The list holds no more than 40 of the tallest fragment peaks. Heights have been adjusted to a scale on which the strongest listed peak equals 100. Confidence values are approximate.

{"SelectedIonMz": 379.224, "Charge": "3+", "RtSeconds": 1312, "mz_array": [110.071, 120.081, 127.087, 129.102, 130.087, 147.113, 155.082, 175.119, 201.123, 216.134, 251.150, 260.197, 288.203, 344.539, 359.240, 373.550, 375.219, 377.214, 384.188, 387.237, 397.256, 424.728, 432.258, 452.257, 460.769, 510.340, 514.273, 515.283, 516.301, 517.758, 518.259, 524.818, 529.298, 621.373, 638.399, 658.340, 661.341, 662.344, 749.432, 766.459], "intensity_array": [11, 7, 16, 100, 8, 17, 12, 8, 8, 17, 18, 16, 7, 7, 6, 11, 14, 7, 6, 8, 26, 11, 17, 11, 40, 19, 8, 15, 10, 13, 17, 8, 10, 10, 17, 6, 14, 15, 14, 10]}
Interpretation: SKGPQQIHLK
ID confidence: 0.99
Close rivals: none in contention
Elemental formula: C50H86N16O14; Matched intensity: 71%; Cleavages seen: 9 of 9; Precursor neutral mass: 1134.650 Da; Order not shown by the fragments: none
Interpreted peaks:
m/z 129.102: y_1-H2O
m/z 460.769: y_8++
m/z 397.256: y_3
m/z 510.340: y_4
m/z 251.150: int(IH)
m/z 216.134: b_2
m/z 432.258: y_7++
m/z 638.399: y_5
m/z 147.113: y_1
m/z 127.087: int(GP-CO)
m/z 260.197: y_2
m/z 749.432: y_6-NH3
m/z 375.219: y_6-NH3++
m/z 155.082: int(GP)
m/z 452.257: y_8-NH3++
m/z 373.550: parent-NH3+++
m/z 110.071: immonium H
m/z 621.373: y_5-NH3
m/z 516.301: y_9-NH3++
m/z 766.459: y_6
m/z 524.818: y_9++
m/z 130.087: y_1-NH3

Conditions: Sample conditions: run type: standard. Tandem mass spectra were obtained by HCD. No biological sample was used; the peptides were synthesised.